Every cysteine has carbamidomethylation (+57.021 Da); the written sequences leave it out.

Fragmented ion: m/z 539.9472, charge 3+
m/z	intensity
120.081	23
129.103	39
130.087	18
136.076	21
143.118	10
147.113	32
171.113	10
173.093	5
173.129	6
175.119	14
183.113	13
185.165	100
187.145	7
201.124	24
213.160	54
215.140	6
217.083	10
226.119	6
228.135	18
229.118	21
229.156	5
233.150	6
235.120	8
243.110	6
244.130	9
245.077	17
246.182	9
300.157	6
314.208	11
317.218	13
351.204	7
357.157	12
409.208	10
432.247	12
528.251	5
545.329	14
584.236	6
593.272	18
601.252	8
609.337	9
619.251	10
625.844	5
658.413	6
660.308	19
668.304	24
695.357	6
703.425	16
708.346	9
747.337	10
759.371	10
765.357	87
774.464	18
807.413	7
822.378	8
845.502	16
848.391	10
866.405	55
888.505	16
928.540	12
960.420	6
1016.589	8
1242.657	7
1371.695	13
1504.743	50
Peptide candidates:
- IDEEDKETILDAVK 0.99
Modifications: none
Chemical formula: C69H116N16O28
Theoretical neutral mass: 1616.8145 Da
Matched intensity: 31%
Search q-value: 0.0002
Source protein: Endoplasmic reticulum chaperone BiP (SMACR_06157, A0A8S8ZYZ2)
Position in protein: 596-609
Taxon: Sordaria macrospora
Observed mass: 1616.820 Da
Residues whose order the peaks leave open: E3-D5, E7-T8
Fragment ions: 129.103: y1-H2O | 130.087: y1-NH3 | 147.113: y1 | 201.124: a2 | 229.118: b2 | 229.156: y2-NH3 | 246.182: y2 | 300.157: internal LDA | 317.218: y3 | 357.157: b6-NH3++ | 432.247: y4 | 528.251: b9-H2O++ | 545.329: y5 | 658.413: y6 | 695.357: y12++ | 888.505: y8 | 960.420: b8 | 1016.589: y9 | 1242.657: y11-H2O | 1371.695: y12-H2O | 1504.743: y13

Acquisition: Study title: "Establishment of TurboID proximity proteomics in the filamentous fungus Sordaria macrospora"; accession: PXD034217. Source organism: Sordaria macrospora. Conditions of this sample: material: mycelium; medium: Sordaria Westergaard's medium with 50 nM biotin and 40 mg/L arginine; time: 4 days growth; treatment: biotin boost 10 µM, 30 min; extract: biotin affinity purification (Strep-Tactin). Digestion protease: trypsin. Which instrument? Q Exactive HF. The peak lists were processed by MaxQuant, which moves fragments of known charge to their 1+ m/z.